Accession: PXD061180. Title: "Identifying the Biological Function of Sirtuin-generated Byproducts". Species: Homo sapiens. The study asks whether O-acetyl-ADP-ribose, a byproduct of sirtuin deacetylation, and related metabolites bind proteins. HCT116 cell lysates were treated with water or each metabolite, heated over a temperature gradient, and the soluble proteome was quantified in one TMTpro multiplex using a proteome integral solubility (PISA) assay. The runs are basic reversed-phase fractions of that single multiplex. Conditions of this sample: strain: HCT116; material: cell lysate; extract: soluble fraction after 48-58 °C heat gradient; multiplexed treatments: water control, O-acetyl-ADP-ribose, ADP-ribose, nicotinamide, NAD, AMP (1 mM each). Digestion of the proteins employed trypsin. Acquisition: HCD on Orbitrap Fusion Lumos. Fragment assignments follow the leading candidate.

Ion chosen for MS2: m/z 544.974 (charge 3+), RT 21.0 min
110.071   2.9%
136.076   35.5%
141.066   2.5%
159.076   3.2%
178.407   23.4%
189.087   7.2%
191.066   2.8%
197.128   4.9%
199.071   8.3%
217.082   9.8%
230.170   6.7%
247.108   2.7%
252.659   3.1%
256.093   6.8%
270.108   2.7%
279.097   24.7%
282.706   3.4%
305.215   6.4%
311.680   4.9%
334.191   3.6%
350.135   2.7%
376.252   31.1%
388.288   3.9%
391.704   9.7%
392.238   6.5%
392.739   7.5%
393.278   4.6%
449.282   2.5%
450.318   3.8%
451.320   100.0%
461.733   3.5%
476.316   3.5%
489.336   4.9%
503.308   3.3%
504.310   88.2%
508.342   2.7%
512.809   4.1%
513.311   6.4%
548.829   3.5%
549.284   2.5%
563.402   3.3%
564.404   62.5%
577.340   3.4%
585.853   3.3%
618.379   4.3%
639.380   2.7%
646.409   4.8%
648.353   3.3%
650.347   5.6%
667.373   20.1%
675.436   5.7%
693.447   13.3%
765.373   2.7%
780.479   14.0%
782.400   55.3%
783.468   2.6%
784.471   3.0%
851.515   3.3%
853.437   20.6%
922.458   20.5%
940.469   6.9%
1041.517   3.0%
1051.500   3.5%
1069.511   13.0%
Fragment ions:
451.320: y_1 +K(+304.21)
564.404: y_2 +L
282.706: y_2²⁺
693.447: y_3 +E
780.479: y_4 +S
851.515: y_5 +A
376.252: b_1 +(+304.21)-A
504.310: b_2 +Q
667.373: b_3 +Y
782.400: b_4 +D
853.437: b_5 +A
940.469: b_6 +S
1069.511: b_7 +E
675.436: y_3-H2O
650.347: b_3-NH3
765.373: b_4-NH3
922.458: b_6-H2O
1051.500: b_7-H2O
476.316: a_2
639.380: a_3
1041.517: a_7
141.066: internal-AS-H2O
159.076: internal-AS
189.087: internal-SE-CO
199.071: internal-SE-H2O
217.082: internal-SE
279.097: internal-YD
350.135: internal-YDA
136.076: Imm-Y
305.215: tag ion
Top hit: (+304.21)-AQYDASELK(+304.21)
Probability: 99%
PTMs: a TMTpro tag on the N-terminus and a TMTpro tag on K9
Chemical formula: C60[13C]14H119N13[15N]4O23
Monoisotopic mass: 1631.9016 Da
Explained intensity: 78%
Bond coverage: 8 of 8
Precursor neutral mass: 1631.900 Da
Peptide ends: one end was not made by the enzyme